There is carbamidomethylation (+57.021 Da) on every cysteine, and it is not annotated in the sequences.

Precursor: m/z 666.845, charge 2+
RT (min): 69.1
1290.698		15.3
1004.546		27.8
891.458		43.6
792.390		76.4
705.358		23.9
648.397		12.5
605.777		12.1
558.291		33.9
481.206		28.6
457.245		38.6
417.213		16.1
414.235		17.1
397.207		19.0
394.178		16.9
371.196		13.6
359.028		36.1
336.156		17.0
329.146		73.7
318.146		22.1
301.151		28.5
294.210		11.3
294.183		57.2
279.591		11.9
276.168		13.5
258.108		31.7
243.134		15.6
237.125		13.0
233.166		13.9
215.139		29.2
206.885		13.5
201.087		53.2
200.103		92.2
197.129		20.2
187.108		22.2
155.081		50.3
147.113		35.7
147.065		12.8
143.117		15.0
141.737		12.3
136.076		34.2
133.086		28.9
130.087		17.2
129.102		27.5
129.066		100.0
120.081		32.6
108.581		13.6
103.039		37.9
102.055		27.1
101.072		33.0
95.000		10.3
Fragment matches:
  101.072 a2
  102.055 imm. E
  120.081 imm. F
  129.066 b2
  129.102 y1-H2O
  130.087 y1-NH3
  136.076 imm. Y
  147.113 y1
  187.108 internal-VS
  200.103 b3
  201.087 internal-AE
  215.139 internal-EI-CO
  243.134 internal-EI
  258.108 internal-GAE
  294.183 y2
  301.151 a4
  318.146 internal-SFT-H2O
  329.146 b4
  336.156 internal-SFT
  371.196 internal-GAEI
  457.245 y3
  558.291 y4
  705.358 y5
  792.390 y6
  891.458 y7
  1004.546 y8
Putative peptide: AGAEIVSFTYFK
How sure: 99%
PTMs: none; Molecular formula: C64H93N13O18; Theoretical neutral mass: 1331.6762 Da; Share of listed intensity explained: 69%

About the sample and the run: Cleavage enzyme: trypsin. MS instrument: Q Exactive | fragmentation: HCD.